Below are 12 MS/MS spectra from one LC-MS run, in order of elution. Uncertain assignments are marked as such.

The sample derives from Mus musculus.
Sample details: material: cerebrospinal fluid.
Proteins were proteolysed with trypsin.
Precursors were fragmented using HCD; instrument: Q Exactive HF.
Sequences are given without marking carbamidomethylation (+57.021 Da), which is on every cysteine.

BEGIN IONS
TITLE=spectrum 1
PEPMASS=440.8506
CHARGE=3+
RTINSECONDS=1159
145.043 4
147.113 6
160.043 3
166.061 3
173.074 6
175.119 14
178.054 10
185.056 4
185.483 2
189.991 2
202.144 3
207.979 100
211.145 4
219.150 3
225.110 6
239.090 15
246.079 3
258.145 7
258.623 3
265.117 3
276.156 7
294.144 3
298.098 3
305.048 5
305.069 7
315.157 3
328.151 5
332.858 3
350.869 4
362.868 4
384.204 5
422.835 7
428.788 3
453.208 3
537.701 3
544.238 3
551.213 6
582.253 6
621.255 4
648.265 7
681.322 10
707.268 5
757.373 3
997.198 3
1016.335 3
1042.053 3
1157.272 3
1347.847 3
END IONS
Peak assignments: 147.11 [y1 +K], 276.16 [y2 +E], 551.21 [y4 +CD], 648.27 [y5 +P], 537.70 [y8++ +HCE], 384.20 [b3 +FVH], 544.24 [b4 +C], 258.15 [y2-H2O], 219.15 [a2]
Possible sequences:
#1 FVHCEPCDEK (prob. 90%)
Monoisotopic mass: 1319.5275 Da | Protein match: Insulin-like growth factor-binding protein 5 (Igfbp5, Q07079) | Measured neutral mass: 1319.530 Da | Residues whose order the peaks leave open: F1-V2, C7-D8

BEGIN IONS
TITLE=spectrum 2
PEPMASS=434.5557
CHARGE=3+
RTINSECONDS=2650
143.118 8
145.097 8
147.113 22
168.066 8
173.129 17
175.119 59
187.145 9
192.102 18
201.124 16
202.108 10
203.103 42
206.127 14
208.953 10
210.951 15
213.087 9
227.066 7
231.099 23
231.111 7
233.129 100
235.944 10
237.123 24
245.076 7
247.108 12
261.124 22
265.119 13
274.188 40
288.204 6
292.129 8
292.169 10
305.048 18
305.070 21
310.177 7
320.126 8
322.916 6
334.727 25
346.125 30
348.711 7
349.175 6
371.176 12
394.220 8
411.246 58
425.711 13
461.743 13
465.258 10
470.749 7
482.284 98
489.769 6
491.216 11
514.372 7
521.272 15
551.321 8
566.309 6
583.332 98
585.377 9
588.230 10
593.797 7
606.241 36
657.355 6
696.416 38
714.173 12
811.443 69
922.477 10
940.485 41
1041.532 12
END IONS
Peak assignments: 175.12 [y1 +R], 274.19 [y2 +V], 411.25 [y3 +H], 206.13 [y3++], 482.28 [y4 +A], 583.33 [y5 +T], 292.17 [y5++], 696.42 [y6 +L], 348.71 [y6++], 811.44 [y7 +D], 940.49 [y8 +E], 470.75 [y8++], 1041.53 [y9 +T], 521.27 [y9++], 261.12 [b2 +PY], 491.22 [b4 +TE], 606.24 [b5 +D], 394.22 [y3-NH3], 465.26 [y4-NH3], 566.31 [y5-NH3], 922.48 [y8-H2O], 461.74 [y8-H2O++], 593.80 [y10-H2O++], 588.23 [b5-H2O], 233.13 [a2], 203.10 [internal TE-CO], 213.09 [internal TE-H2O], 227.07 [internal ED-H2O], 231.10 [internal TE], 237.12 [internal YT-CO], 245.08 [internal ED], 247.11 [internal YT-H2O], 265.12 [internal YT], 346.13 [internal TED]
Possible sequences:
#1 PYTEDLTAHVR (prob. 99%)
Monoisotopic mass: 1300.6412 Da | Protein match: Polypeptide N-acetylgalactosaminyltransferase 18 (Galnt18, Q8K1B9) | Measured neutral mass: 1300.645 Da | Residues whose order the peaks leave open: P1-Y2

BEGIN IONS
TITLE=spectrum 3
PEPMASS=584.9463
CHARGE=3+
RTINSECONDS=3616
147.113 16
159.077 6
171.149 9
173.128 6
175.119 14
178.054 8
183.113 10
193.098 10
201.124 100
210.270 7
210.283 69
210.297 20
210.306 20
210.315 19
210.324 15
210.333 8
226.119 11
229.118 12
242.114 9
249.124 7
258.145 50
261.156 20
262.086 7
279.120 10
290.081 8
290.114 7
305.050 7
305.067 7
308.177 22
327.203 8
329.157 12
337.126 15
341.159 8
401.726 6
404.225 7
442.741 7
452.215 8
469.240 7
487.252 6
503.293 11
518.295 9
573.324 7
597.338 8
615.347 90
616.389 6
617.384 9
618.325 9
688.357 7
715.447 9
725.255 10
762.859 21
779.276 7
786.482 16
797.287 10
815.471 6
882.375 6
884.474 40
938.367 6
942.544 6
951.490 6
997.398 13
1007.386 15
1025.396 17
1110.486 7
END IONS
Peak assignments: 147.11 [y1 +K], 261.16 [y2 +N], 518.30 [y5 +GSI], 615.35 [y6 +P], 308.18 [y6++], 815.47 [y8 +SL], 762.86 [y14++], 229.12 [b2 +DI], 725.26 [b6], 938.37 [b8 +VN], 1025.40 [b9 +S], 597.34 [y6-H2O], 1007.39 [b9-H2O], 201.12 [a2], 997.40 [a9], 242.11 [internal PGS], 258.15 [internal GSI], 469.24 [internal PGSIN]
Possible sequences:
#1 DICEGQVNSLPGSINK, carrying a sodium ion in place of a proton (+21.982 Da) at an undetermined site (prob. 90%)
Protein match: Complement C3 (C3, P01027) | Measured neutral mass: 1751.817 Da

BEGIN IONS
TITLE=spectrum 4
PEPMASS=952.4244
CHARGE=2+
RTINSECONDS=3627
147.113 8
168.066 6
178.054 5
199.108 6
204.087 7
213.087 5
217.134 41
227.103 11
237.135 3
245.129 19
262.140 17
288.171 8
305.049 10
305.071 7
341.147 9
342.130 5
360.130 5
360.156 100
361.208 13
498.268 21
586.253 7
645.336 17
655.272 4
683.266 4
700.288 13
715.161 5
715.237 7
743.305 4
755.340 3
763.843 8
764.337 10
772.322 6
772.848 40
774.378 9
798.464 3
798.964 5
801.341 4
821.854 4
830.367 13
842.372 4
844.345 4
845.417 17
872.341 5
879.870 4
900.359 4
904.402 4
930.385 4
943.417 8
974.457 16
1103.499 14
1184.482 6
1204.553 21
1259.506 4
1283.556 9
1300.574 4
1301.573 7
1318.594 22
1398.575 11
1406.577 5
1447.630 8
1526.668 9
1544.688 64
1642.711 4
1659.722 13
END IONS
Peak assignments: 147.11 [y1 +K], 262.14 [y2 +D], 361.21 [y3 +V], 498.27 [y4 +H], 645.34 [y5 +F], 774.38 [y6 +E], 845.42 [y7 +A], 974.46 [y8 +E], 1103.50 [y9 +E], 1204.55 [y10 +T], 1318.59 [y11 +N], 1447.63 [y12 +E], 1544.69 [y13 +P], 772.85 [y13++], 1659.72 [y14 +D], 830.37 [y14++], 245.13 [b2 +PF], 360.16 [b3 +D], 586.25 [b5 +PE], 700.29 [b6 +N], 801.34 [b7 +T], 930.39 [b8 +E], 1259.51 [b11 +EAE], 1406.58 [b12 +F], 772.32 [b13++ +H], 1642.71 [b14 +V], 821.85 [b14++], 1300.57 [y11-H2O], 1301.57 [y11-NH3], 1526.67 [y13-H2O], 763.84 [y13-H2O++], 764.34 [y13-NH3++], 683.27 [b6-NH3], 217.13 [a2], 943.42 [p-H2O++], 199.11 [internal PE-CO], 213.09 [internal DP], 227.10 [internal PE], 237.14 [internal HV], 341.15 [internal PEN], 342.13 [internal DPE]
Possible sequences:
#1 PFDPENTEEAEFHVDK (prob. 99%)
Monoisotopic mass: 1902.8272 Da | Protein match: Alpha-1-antitrypsin 1-2 (Serpina1b, P22599) | Measured neutral mass: 1902.834 Da | Residues whose order the peaks leave open: P1-F2

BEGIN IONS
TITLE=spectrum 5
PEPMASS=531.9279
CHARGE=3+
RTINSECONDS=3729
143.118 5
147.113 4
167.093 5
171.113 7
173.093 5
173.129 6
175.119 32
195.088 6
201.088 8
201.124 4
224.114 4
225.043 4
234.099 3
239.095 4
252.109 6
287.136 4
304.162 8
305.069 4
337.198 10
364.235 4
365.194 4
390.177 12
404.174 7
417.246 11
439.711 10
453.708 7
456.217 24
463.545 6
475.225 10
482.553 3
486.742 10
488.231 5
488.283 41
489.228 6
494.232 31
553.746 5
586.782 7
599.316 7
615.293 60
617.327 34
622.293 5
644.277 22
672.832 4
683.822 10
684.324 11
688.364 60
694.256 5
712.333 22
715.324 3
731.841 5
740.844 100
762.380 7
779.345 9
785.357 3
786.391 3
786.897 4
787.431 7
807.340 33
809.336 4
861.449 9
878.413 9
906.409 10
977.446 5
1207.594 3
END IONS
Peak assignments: 175.12 [y1 +R], 304.16 [y2 +E], 417.25 [y3 +L], 488.28 [y4 +A], 617.33 [y5 +E], 688.36 [y6 +A], 787.43 [y7 +V], 586.78 [y10++ +AE[Cation:Na]Y], 615.29 [y11++ +G], 683.82 [y12++ +H], 456.22 [y12+++], 712.33 [y13++ +G], 475.23 [y13+++], 740.84 [y14++ +G], 494.23 [y14+++], 171.11 [b2 +IG], 365.19 [b4 +GH], 644.28 [b7 +GAE[Cation:Na]], 807.34 [b8 +Y], 404.17 [b8++], 906.41 [b9 +V], 453.71 [b9++], 977.45 [b10 +A], 489.23 [b10++], 553.75 [b11++ +E], 287.14 [y2-NH3], 599.32 [y5-H2O], 731.84 [y14-H2O++], 143.12 [a2], 337.20 [a4], 779.35 [a8], 878.41 [a9], 167.09 [internal GH-CO], 173.09 [internal AE-CO], 195.09 [internal GH], 201.09 [internal AE], 252.11 [internal GGH], 684.32 [y12++ iso1]
Possible sequences:
#1 IGGHGAEYVAEALER and a sodium ion in place of a proton (+21.982 Da), position not fixed by the fragments (prob. 90%)
Protein match: Alpha-globin (Hbat1, A8DUV1) | Measured neutral mass: 1592.762 Da

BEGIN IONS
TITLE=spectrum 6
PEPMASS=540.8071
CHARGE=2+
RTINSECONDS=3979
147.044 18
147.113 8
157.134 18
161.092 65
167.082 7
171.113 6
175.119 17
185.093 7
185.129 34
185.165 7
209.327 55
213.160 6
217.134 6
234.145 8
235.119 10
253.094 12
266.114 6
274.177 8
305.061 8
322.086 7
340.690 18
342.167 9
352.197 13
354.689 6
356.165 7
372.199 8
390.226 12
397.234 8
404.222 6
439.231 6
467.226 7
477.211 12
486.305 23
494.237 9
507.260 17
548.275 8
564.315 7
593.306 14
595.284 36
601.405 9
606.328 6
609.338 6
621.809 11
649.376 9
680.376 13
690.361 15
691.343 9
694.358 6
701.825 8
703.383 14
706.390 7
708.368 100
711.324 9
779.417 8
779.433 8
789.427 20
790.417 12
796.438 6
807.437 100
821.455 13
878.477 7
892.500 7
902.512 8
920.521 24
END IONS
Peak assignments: 161.09 [y2 +AA], 274.18 [y3 +L], 352.20 [b3 +TLH], 467.23 [b4 +D], 595.28 [b5 +Q], 708.37 [b6 +L], 354.69 [b6++], 807.44 [b7 +V], 404.22 [b7++], 920.52 [b8 +L], 690.36 [b6-H2O], 691.34 [b6-NH3], 789.43 [b7-H2O], 790.42 [b7-NH3], 902.51 [b8-H2O], 439.23 [a4], 680.38 [a6], 157.13 [internal LA-CO], 185.13 [internal LA], 185.17 [internal LV-CO], 213.16 [internal LV], 253.09 [internal HD], 494.24 [internal LHDQ]
Possible sequences:
#1 TLHDQLVLAA (prob. 99%)
Monoisotopic mass: 1079.5975 Da | Protein match: Angiotensinogen (Agt, P11859) | Measured neutral mass: 1079.600 Da | Residues whose order the peaks leave open: T1-H3

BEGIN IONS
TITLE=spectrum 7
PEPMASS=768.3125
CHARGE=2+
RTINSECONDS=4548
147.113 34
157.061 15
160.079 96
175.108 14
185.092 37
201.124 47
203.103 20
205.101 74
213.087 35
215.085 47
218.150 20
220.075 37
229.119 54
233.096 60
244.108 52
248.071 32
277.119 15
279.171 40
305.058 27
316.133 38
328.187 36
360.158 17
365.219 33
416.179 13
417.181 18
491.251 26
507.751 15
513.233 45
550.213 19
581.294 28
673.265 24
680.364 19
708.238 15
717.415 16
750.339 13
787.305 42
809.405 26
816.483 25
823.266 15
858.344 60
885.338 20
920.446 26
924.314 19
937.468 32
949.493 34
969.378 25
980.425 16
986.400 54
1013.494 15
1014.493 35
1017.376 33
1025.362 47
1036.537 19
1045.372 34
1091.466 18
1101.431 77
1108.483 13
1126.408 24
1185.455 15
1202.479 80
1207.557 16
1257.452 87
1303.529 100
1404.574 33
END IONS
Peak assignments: 279.17 [y2 +FL], 416.18 [y3 +D[Cation:Na]], 513.23 [y4 +P], 673.27 [y5 +C], 787.31 [y6 +N], 858.34 [y7 +A], 986.40 [y8 +Q], 1101.43 [y9 +D], 1202.48 [y10 +T], 1303.53 [y11 +T], 1404.57 [y12 +T], 233.10 [b2 +MT], 550.21 [b5 +TTD], 1257.45 [b11], 969.38 [y8-NH3], 1185.46 [y10-NH3], 215.09 [b2-H2O], 316.13 [b3-H2O], 417.18 [b4-H2O], 205.10 [a2], 175.11 [internal TT-CO], 185.09 [internal TT-H2O], 203.10 [internal TT]
Possible sequences:
#1 MTTTDQANCPDFL, carrying a sodium ion in place of a proton (+21.982 Da) at an undetermined site (prob. 90%)
Protein match: Apolipoprotein D (Apod, P51910) | Measured neutral mass: 1534.610 Da

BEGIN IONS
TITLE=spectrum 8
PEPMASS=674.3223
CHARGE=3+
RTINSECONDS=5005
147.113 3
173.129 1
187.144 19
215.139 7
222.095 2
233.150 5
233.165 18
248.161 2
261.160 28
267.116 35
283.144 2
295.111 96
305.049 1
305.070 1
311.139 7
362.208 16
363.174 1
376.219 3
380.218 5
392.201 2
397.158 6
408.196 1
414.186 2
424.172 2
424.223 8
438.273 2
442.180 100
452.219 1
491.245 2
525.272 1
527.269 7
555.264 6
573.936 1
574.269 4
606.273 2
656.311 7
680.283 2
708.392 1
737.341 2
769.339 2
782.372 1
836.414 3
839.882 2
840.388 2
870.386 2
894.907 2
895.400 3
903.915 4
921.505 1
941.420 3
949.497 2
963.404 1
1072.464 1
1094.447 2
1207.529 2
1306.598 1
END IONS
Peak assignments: 147.11 [y1 +K], 248.16 [y2 +T], 376.22 [y4 +GA], 491.25 [y5 +D], 606.27 [y6 +D], 769.34 [y7 +Y], 870.39 [y8 +T], 941.42 [y9 +A], 1072.46 [y10 +M], 839.88 [y16++], 903.92 [y17++ +Q], 215.14 [b2 +TI], 737.34 [b7], 836.41 [b8 +V], 949.50 [b9 +L], 894.91 [y17-H2O++], 895.40 [y17-NH3++], 187.14 [a2], 921.51 [a9], 840.39 [y16++ iso1]
Possible sequences:
#1 TIQDGTVVLMATYDDGATK plus a sodium ion in place of a proton (+21.982 Da), site not determined (prob. 40%)
Measured neutral mass: 2019.945 Da

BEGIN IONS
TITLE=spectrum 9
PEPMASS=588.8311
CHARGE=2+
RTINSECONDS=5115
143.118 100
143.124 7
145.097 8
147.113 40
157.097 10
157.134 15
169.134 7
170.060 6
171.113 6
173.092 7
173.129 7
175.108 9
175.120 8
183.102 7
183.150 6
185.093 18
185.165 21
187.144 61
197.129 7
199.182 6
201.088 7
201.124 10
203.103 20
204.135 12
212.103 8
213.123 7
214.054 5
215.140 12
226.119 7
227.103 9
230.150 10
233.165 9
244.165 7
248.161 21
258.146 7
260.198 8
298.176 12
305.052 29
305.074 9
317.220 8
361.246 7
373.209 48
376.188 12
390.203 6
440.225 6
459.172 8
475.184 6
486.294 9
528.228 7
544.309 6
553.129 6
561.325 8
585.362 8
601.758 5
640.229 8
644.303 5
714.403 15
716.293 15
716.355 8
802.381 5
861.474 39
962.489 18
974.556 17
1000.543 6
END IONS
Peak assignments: 147.11 [y1 +K], 373.21 [y3 +PE], 486.29 [y4 +L], 585.36 [y5 +V], 714.40 [y6 +E], 861.47 [y7 +F], 974.56 [y8 +I], 203.10 [b2 +TT], 258.15 [y2-H2O], 185.09 [b2-H2O], 298.18 [b3-H2O], 175.11 [a2], 376.19 [internal FEV], 390.20 [internal IFE]
Possible sequences:
#1 TTIFEVLPEK (prob. 99%)
Monoisotopic mass: 1175.6438 Da | Measured neutral mass: 1175.648 Da | Residues whose order the peaks leave open: P8-E9

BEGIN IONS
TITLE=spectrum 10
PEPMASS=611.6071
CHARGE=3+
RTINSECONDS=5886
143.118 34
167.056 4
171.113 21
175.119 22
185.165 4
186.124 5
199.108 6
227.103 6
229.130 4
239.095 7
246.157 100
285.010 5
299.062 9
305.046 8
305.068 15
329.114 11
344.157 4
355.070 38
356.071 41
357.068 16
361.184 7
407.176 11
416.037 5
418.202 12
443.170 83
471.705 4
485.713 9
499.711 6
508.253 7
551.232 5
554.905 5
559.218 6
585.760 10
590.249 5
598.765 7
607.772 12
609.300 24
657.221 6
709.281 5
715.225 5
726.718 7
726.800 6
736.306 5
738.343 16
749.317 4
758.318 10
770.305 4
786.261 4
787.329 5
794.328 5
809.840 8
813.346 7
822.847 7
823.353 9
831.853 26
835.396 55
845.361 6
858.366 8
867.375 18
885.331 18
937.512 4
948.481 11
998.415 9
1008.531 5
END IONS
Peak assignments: 175.12 [y1 +R], 246.16 [y2 +A], 361.18 [y3 +D], 508.25 [y4 +F], 609.30 [y5 +T], 738.34 [y6 +E], 835.40 [y7 +P], 418.20 [y7++], 948.48 [y8 +L], 758.32 [y13++], 831.85 [y14++ +F], 554.91 [y14+++], 867.38 [y15++ +A], 171.11 [b2 +VA], 657.22 [b6], 770.31 [b7 +I], 885.33 [b8 +D], 998.42 [b9 +L], 229.13 [y2-NH3], 344.16 [y3-NH3], 749.32 [y13-H2O++], 822.85 [y14-H2O++], 858.37 [y15-H2O++], 143.12 [a2], 199.11 [internal PE-CO], 227.10 [internal PE], 590.25 [internal PETFD], 823.35 [y14-H2O++ iso1]
Possible sequences:
#1 VAFGEDIDLPETFDAR + a calcium ion in place of two protons (+37.947 Da) (site open) (prob. 90%)
Protein match: Cathepsin B (Ctsb, P10605) | Measured neutral mass: 1831.799 Da

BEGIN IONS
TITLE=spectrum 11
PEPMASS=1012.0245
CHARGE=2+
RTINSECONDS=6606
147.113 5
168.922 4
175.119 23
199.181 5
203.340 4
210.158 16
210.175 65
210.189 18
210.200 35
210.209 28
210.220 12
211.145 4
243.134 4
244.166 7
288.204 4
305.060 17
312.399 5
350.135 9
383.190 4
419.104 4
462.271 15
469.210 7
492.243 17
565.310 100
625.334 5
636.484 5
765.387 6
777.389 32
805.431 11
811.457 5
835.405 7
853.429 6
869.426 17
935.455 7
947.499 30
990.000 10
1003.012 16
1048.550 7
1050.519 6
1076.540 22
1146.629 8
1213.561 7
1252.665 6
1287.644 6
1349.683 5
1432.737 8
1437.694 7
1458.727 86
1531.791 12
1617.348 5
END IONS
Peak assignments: 175.12 [y1 +R], 565.31 [y5], 1531.79 [y14], 492.24 [b4], 777.39 [b6 +VW], 947.50 [b8 +GI], 1076.54 [b9 +E], 1458.73 [b13], 199.18 [a2], 1048.55 [a9], 1003.01 [p-H2O++], 211.15 [internal PI], 243.13 [internal IE], 383.19 [internal GPID]
Possible sequences:
#1 LIQDVWGIEGPIDAAFTR and a sodium ion in place of a proton (+21.982 Da), position not fixed by the fragments (prob. 40%)
Measured neutral mass: 2022.034 Da

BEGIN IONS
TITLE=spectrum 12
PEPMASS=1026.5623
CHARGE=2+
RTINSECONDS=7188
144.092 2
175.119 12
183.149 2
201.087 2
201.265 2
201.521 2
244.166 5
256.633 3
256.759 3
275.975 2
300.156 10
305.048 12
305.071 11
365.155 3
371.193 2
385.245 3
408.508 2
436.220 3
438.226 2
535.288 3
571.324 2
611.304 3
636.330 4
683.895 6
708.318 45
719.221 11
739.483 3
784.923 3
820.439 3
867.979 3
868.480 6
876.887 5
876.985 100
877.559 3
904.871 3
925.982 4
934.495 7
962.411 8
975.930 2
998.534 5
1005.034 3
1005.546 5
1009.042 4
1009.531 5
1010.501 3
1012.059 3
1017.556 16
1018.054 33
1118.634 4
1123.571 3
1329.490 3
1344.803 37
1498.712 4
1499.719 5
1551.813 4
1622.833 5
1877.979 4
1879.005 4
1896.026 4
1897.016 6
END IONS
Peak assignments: 175.12 [y1 +R], 1005.55 [y9], 1118.63 [y10 +L], 1344.80 [y12 +LL], 784.92 [y14++ +SD[Cation:Na]], 820.44 [y15++ +A], 876.99 [y16++ +L], 300.16 [b3 +LAD], 708.32 [b7], 934.50 [b9 +LL], 1551.81 [y14-NH3], 867.98 [y16-H2O++], 868.48 [y16-NH3++], 925.98 [y17-NH3++], 1017.56 [p-H2O++], 1018.05 [p-NH3++], 371.19 [internal ADLA]
Possible sequences:
#1 LADLASDLLLQYLLQGGAR with a sodium ion in place of a proton (+21.982 Da) (unlocalised) (prob. 25%)
Measured neutral mass: 2051.110 Da